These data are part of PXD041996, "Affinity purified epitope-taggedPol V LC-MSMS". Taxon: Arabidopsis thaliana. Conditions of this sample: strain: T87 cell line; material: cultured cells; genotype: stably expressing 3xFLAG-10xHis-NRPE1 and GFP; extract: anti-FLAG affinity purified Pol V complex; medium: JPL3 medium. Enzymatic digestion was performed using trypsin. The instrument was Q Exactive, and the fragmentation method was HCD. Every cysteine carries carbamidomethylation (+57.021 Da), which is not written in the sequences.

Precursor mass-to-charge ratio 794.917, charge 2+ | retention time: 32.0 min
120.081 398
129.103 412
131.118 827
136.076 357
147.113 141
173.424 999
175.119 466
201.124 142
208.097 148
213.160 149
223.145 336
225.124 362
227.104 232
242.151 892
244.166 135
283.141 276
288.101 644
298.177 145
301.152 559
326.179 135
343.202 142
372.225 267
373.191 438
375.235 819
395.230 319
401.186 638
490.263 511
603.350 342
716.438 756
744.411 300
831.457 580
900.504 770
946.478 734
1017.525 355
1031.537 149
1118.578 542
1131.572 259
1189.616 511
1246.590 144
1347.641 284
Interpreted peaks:
ion	m/z
y6	744.411
y8 +GV	900.504
y9 +M	1031.537
y10 +S	1118.578
y11 +A	1189.616
b4	301.152
y2-H2O	213.160
b4-H2O	283.141
Interpretation: SGVGVASMGVMRPELV
Chance of being right: 0.90
PTMs: none
Cleavages seen: 6 of 15
Specificity: one end was not made by the enzyme
Stretches of unproven order: S1-G4, G9-V10, M11-V16